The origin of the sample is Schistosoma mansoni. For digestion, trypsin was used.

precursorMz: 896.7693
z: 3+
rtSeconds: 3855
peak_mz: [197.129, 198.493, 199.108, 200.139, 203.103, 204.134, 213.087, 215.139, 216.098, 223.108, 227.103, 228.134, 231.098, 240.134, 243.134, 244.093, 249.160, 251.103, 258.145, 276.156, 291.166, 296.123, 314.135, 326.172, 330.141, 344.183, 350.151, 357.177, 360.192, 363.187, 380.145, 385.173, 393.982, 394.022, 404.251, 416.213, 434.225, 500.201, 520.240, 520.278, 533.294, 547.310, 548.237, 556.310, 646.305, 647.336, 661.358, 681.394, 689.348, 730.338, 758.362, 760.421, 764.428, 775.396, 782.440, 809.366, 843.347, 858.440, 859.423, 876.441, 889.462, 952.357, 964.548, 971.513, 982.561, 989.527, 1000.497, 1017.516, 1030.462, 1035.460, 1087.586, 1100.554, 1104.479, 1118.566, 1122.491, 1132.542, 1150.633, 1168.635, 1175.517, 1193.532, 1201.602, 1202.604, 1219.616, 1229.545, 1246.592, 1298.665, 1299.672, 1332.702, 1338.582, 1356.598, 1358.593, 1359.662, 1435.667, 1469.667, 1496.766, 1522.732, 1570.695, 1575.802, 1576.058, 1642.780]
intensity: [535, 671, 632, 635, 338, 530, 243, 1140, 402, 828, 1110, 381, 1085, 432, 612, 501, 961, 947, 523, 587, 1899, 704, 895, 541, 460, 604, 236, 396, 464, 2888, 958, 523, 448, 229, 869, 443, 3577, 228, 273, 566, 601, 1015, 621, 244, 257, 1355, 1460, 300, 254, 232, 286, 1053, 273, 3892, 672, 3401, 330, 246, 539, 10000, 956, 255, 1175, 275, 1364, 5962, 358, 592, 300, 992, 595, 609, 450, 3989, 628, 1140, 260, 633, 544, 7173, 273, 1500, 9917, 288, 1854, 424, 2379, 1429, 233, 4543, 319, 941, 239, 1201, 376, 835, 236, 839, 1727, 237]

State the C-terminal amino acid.
K, that is, lysine.

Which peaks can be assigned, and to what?
276.156: y2 +EK; 363.187: y3 +S; 434.225: y4 +A; 547.310: y5 +I; 661.358: y6 +N; 775.396: y7 +N; 876.441: y8 +T; 989.527: y9 +L; 1118.566: y10 +E; 1219.616: y11 +T; 1332.702: y12 +I; 520.278: b4; 809.366: b7 +SSD; 1035.460: b9 +PE; 1122.491: b10 +S; 1193.532: b11 +A; 1356.598: b12 +Y; 1469.667: b13 +I; 258.145: y2-H2O; 416.213: y4-H2O; 758.362: y7-NH3; 858.440: y8-H2O; 859.423: y8-NH3; 971.513: y9-H2O; 1100.554: y10-H2O; 1201.602: y11-H2O; 1202.604: y11-NH3; 1104.479: b10-H2O; 1175.517: b11-H2O; 1338.582: b12-H2O; 197.129: int. IT-H2O; 199.108: int. PE-CO; 200.139: int. NI-CO; 203.103: int. TE-CO; 213.087: int. DP; 215.139: int. IT; 216.098: int. TN; 227.103: int. PE; 228.134: int. NI; 231.098: int. TE; 243.134: int. EL; 296.123: int. PES-H2O; 314.135: int. PES; 326.172: int. ITE-H2O; 330.141: int. TNN; 344.183: int. ITE; 385.173: int. PESA; 548.237: int. PESAY

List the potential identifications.
YKIDSSDPESAYITELTNNIASEK (very strong, 99%)